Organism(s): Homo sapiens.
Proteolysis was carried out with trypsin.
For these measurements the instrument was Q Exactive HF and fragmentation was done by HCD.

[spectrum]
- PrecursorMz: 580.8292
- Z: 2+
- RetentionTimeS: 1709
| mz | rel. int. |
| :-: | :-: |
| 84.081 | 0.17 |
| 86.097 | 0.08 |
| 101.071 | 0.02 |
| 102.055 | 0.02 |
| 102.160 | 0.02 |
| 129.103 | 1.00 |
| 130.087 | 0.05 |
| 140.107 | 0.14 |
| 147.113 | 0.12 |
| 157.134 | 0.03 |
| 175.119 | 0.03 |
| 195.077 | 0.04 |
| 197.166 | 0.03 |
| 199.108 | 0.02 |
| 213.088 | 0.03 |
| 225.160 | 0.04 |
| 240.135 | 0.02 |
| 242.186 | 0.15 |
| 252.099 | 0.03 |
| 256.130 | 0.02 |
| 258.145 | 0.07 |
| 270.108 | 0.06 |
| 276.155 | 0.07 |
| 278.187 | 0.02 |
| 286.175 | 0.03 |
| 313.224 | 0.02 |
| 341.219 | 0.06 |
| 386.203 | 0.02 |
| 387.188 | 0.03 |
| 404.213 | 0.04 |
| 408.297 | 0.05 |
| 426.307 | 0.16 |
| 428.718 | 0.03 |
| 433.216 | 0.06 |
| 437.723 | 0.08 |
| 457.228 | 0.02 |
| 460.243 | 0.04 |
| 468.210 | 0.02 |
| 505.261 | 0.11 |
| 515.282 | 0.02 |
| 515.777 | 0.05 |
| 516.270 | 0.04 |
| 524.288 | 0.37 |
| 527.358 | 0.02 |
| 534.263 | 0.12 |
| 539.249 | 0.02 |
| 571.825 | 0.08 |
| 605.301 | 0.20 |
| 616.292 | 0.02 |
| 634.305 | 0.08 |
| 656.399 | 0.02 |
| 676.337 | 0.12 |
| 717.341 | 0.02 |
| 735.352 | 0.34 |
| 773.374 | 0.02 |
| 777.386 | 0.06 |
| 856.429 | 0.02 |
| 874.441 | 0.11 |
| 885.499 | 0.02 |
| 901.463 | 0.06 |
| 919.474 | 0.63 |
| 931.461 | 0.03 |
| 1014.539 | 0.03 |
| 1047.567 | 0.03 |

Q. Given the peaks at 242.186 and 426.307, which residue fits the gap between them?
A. The gap is 184.121, which matches lysine (K) with propionylation, residue mass 184.121.

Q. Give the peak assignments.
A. y1 (147.11), y2 (276.16), y3 (404.21), y4 (505.26), y5 (634.31), y6 (735.35), y7 (919.47), y7 2+ (460.24), y8 (1047.57), y8 2+ (524.29), b2 (242.19), b3 (426.31), b4 (527.36), b5 (656.40), b7 (885.50), b8 (1014.54), y1-H2O (129.10), y1-NH3 (130.09), y2-H2O (258.15), y3-H2O (386.20), y3-NH3 (387.19), y5-H2O (616.29), y6-H2O (717.34), y7-H2O (901.46), y8-H2O 2+ (515.28), y8-NH3 2+ (515.78), b2-NH3 (225.16), b3-H2O (408.30), precursor-H2O 2+ (571.83), internal K[Propionyl]T (286.18), internal KK[Propionyl] (313.22), internal K[Propionyl]TET (516.27), immonium K-NH3 (84.08), immonium L/I (86.10), immonium Q (101.07), immonium E (102.06)

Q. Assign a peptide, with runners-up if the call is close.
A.
  LKK[Propionyl]TETQEK: 90%